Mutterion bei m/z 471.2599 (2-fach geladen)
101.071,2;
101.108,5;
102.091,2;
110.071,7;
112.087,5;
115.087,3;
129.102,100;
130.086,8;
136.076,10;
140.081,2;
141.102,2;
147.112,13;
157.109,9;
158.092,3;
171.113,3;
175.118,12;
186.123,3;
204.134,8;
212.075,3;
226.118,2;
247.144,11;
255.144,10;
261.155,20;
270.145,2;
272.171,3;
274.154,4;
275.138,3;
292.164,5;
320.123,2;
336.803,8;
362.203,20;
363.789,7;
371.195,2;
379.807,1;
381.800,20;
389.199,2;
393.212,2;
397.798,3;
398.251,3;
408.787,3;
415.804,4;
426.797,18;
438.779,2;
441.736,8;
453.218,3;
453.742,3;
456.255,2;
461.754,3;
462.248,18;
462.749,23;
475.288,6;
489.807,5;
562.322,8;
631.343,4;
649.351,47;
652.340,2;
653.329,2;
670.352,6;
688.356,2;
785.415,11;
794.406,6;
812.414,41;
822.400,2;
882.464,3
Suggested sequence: KYSSLTGGK isolated at M+1, probability 90%; RPTDISPR, probability 5%
The fragments do not clearly separate these candidates.
Modified residues: none
Chemical formula: C41H69N11O14
Calculated monoisotopic mass: 939.5025 Da
Measured neutral mass: 940.505 Da (M+1 peak)
What each peak is, assuming the first:
147.112,y1
204.134,y2
261.155,y3
362.203,y4
475.288,y5
562.322,y6
649.351,y7
812.414,y8
292.164,b2
794.406,b8
129.102,y1-H2O
130.086,y1-NH3
186.123,y2-H2O
631.343,y7-H2O
274.154,b2-H2O
275.138,b2-NH3
101.108,a1
461.754,precursor-H2O++
462.248,precursor-NH3++
136.076,immonium Y
462.749,precursor-NH3++ iso1

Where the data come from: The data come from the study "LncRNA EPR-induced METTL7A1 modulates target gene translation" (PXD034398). The sample was taken from Mus musculus. The study examines how the lncRNA EPR induces Mettl7a1 in mouse mammary gland cells and what METTL7A1 does in the cytoplasm. Mass spectrometry identified proteins co-purifying with FLAG-tagged METTL7A1 in NMuMG cells compared with mock cells, pointing to translation initiation factors and RNA-binding proteins. The protein sample was treated with trypsin for digestion. Data acquired on Q Exactive.